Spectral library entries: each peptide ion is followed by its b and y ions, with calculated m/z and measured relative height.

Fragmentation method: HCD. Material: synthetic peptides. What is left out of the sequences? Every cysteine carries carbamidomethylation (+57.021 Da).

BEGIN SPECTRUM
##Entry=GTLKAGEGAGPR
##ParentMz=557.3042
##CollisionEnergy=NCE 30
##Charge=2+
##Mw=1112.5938
[159.0764,0.06](b(2)) [175.1190,0.01](y(1)) [272.1717,0.01](y(2)) [329.1932,0.04](y(3)) [400.2554,0.04](b(4)) [421.7220,0.33](b(10)++) [421.7276,0.33](y(9)++) [457.2518,0.13](y(5))
[471.2926,0.13](b(5)) [478.2696,0.18](y(10)++) [528.7935,0.05](y(11)++) [586.2944,0.05](y(6)) [643.3158,0.56](y(7)) [657.3566,0.02](b(7)) [714.3529,1.00](y(8)) [785.4152,0.01](b(9))
[842.4366,0.29](b(10)) [842.4479,0.29](y(9)) [955.5320,0.04](y(10))
END SPECTRUM

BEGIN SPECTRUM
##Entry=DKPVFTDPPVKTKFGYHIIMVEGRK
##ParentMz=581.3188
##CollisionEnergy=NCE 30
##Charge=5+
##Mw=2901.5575
[147.1128,0.21](y(1)) [244.1292,0.19](b(2)) [360.1971,0.05](y(6)++) [360.2354,0.12](y(3)) [440.2504,0.14](b(4)) [473.2811,0.04](y(8)++) [485.2732,0.03](b(13)+++) [489.2780,0.26](y(4))
[541.8106,0.08](y(9)++) [587.3188,0.13](b(5)) [588.3464,0.24](y(5)) [623.3423,0.06](y(10)++) [651.8530,0.06](y(11)++) [668.3801,0.44](y(17)+++) [688.3665,0.11](b(6)) [700.7311,1.00](y(18)+++)
[719.3868,0.35](y(6)) [725.3872,0.13](y(12)++) [739.0734,0.07](y(19)+++) [772.7559,0.09](y(20)+++) [803.3934,0.29](b(7)) [805.4362,0.06](b(21)+++) [821.7787,0.21](y(21)+++) [832.4709,0.26](y(7))
[945.5550,0.07](y(8))
END SPECTRUM

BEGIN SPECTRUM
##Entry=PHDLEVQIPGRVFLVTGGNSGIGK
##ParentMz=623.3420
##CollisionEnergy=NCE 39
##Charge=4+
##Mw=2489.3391
[147.1128,0.31](y(1)) [159.1128,0.04](y(3)++) [204.1343,0.84](y(2)) [235.1190,1.00](b(2)) [296.6399,0.05](b(5)++) [317.2183,0.24](y(3)) [346.1741,0.11](b(6)++) [350.1459,0.57](b(3))
[374.2398,0.36](y(4)) [395.7063,0.09](y(9)++) [410.2034,0.04](b(7)++) [461.2718,0.28](y(5)) [463.2299,0.30](b(4)) [575.3148,0.12](y(6)) [575.3168,0.12](y(12)++) [592.2725,0.97](b(5))
[621.8331,0.14](b(11)++) [632.3362,0.30](y(7)) [689.3577,0.80](y(8)) [691.3409,0.52](b(6)) [731.4122,0.10](y(15)++) [744.9016,0.30](b(13)++) [779.9387,0.45](y(16)++) [790.4053,0.68](y(9))
[801.4435,0.15](b(14)++) [819.3995,0.52](b(7)) [836.4807,0.08](y(17)++) [889.4738,0.08](y(10)) [932.4836,0.11](b(8)) [1002.5579,0.04](y(11)) [1242.6589,0.09](b(11))
END SPECTRUM

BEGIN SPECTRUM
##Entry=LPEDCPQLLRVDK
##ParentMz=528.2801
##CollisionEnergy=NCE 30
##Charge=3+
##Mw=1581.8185
[147.1128,0.11](y(1)) [211.1441,0.08](b(2)) [259.1583,0.01](y(4)++) [262.1397,0.04](y(2)) [315.7003,0.01](y(5)++) [340.1867,0.02](b(3)) [361.2082,0.03](y(3)) [372.2423,0.02](y(6)++)
[436.2716,0.01](y(7)++) [455.2137,0.03](b(4)) [484.7980,0.22](y(8)++) [517.3093,0.09](y(4)) [564.8134,0.22](y(9)++) [611.8161,0.01](b(10)++) [615.2443,0.07](b(5)) [622.3268,0.33](y(10)++)
[630.3933,0.17](y(5)) [661.3503,0.01](b(11)++) [686.8481,0.54](y(11)++) [718.8638,0.03](b(12)++) [735.3745,1.00](y(12)++) [743.4774,0.17](y(6)) [840.3557,0.03](b(7)) [871.5359,0.03](y(7))
[953.4397,0.01](b(8)) [968.5887,0.19](y(8)) [1128.6194,0.02](y(9)) [1243.6464,0.03](y(10)) [1372.6890,0.01](y(11))
END SPECTRUM

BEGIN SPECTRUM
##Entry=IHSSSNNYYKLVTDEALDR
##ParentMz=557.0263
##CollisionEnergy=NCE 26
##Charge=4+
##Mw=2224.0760
[175.1190,0.17](y(1)) [202.1186,0.08](y(3)++) [237.6372,0.10](y(4)++) [251.1503,0.19](b(2)) [290.1459,0.40](y(2)) [302.1585,0.01](y(5)++) [313.6483,0.01](b(6)++) [338.1823,0.04](b(3))
[359.6719,0.05](y(6)++) [370.6697,0.14](b(7)++) [403.2299,1.00](y(3)) [410.1958,0.08](y(7)++) [425.2143,0.01](b(4)) [452.2014,0.08](b(8)++) [474.2671,0.89](y(4)) [495.9243,0.01](y(12)+++)
[512.2463,0.04](b(5)) [580.3195,0.10](y(10)++) [597.7805,0.06](b(10)++) [603.3097,0.38](y(5)) [608.2917,0.04](b(16)+++) [626.2892,0.17](b(6)) [654.3226,0.28](b(11)++) [661.8512,0.50](y(11)++)
[703.8568,0.21](b(12)++) [718.3366,0.31](y(6)) [740.3322,0.46](b(7)) [743.3828,0.14](y(12)++) [754.3806,0.08](b(13)++) [800.4043,0.07](y(13)++) [811.8941,0.30](b(14)++) [819.3843,0.17](y(7))
[876.4154,0.18](b(15)++) [903.3955,0.10](b(8)) [911.9340,0.05](b(16)++) [918.4527,0.06](y(8)) [1031.5367,0.08](y(9)) [1066.4589,0.10](b(9)) [1194.5538,0.01](b(10))
END SPECTRUM

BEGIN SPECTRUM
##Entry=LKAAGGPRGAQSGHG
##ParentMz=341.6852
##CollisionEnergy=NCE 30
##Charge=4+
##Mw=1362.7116
[179.0795,0.07](y(4)++) [213.0982,1.00](y(2)) [242.1863,0.27](b(2)) [270.1197,0.39](y(3)) [313.2234,0.09](b(3)) [357.1517,0.82](y(4)) [404.7430,0.13](b(9)++) [433.7150,0.25](y(9)++)
[440.2616,0.10](b(10)++) [441.2820,0.07](b(5)) [462.2257,0.08](y(10)++) [490.7365,0.14](y(11)++) [526.2550,0.10](y(12)++) [561.7736,0.21](y(13)++)
END SPECTRUM

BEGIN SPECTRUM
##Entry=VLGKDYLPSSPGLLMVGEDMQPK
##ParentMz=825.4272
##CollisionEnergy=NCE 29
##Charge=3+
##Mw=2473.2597
[147.1128,0.09](y(1)) [213.1598,0.07](b(2)) [244.1656,0.47](y(2)) [372.2242,0.07](y(3)) [503.2646,0.15](y(4)) [513.3031,0.06](b(5)) [607.8244,0.07](b(12)++) [618.2916,0.11](y(5))
[664.3665,0.08](b(13)++) [676.3665,0.11](b(6)) [707.8571,0.20](y(13)++) [720.9085,0.08](b(14)++) [747.3342,0.13](y(6)) [786.4287,0.03](b(15)++) [789.4505,0.57](b(7)) [804.3557,1.00](y(7))
[843.4155,0.09](y(16)++) [864.4737,0.04](b(17)++) [903.4241,0.60](y(8)) [973.5353,0.06](b(9)) [1034.4645,0.56](y(9)) [1060.5674,0.24](b(10)) [1131.5609,0.03](y(21)++) [1147.5486,0.22](y(10))
[1214.6416,0.09](b(12)) [1317.6542,0.06](y(12)) [1327.7256,0.11](b(13)) [1414.7069,0.06](y(13)) [1440.8097,0.06](b(14))
END SPECTRUM

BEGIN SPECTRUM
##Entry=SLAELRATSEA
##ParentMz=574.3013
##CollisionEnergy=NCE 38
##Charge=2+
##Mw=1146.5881
[201.1234,0.77](b(2)) [219.0975,0.04](y(2)) [272.1605,0.14](b(3)) [306.1296,0.03](y(3)) [401.2031,0.04](b(4)) [407.1772,0.01](y(4)) [478.2144,0.01](y(5)) [514.2871,0.01](b(5))
[634.3155,0.13](y(6)) [670.3882,0.07](b(6)) [741.4254,0.03](b(7)) [747.3995,0.42](y(7)) [842.4730,0.05](b(8)) [876.4421,0.37](y(8)) [947.4792,1.00](y(9)) [1058.5476,0.03](b(10))
[1060.5634,0.01](y(10))
END SPECTRUM